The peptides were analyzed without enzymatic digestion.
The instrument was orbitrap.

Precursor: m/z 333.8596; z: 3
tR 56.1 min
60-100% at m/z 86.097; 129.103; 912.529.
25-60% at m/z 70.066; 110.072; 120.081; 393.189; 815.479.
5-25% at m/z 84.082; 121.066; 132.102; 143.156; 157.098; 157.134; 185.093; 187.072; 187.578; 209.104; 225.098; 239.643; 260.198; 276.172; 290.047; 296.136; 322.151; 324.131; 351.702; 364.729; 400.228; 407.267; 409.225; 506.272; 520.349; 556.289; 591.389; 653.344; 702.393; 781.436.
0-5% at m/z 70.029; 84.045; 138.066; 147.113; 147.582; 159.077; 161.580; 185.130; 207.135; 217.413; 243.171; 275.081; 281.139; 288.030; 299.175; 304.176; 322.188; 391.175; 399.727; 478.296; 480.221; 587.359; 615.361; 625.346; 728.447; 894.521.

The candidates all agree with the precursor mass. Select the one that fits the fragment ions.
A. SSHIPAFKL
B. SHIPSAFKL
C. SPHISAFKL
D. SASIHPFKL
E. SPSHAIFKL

E - SPSHAIFKL. b and y ions that find a matching peak: 5 for A, 6 for B, 9 for C, 5 for D and 11 for E.

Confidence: 0.99
Labelled peaks: y8 (912.529); imm(L/I) (86.097); imm(P) (70.066); y7 (815.479); int(PSHA) (393.189); imm(F) (120.081); imm(H) (110.072); int(FK) (276.172); a2 (157.098); imm(K-NH3) (84.082); y2 (260.198); y1 (132.102); y3 (407.267); int(SH) (225.098); int(PSHAI) (506.272); y5 (591.389); int(PSHAIF) (653.344); int(SHA) (296.136); int(PSH) (322.151); y6²⁺ (364.729); int(AI-CO) (157.134); b2 (185.093); y4 (520.349); int(HA) (209.104); y6 (728.447); y8-H2O (894.521); y7-NH3²⁺ (399.727); y2-NH3 (243.171); int(AI) (185.130); int(HAI) (322.188); b5 (480.221); b4-H2O (391.175)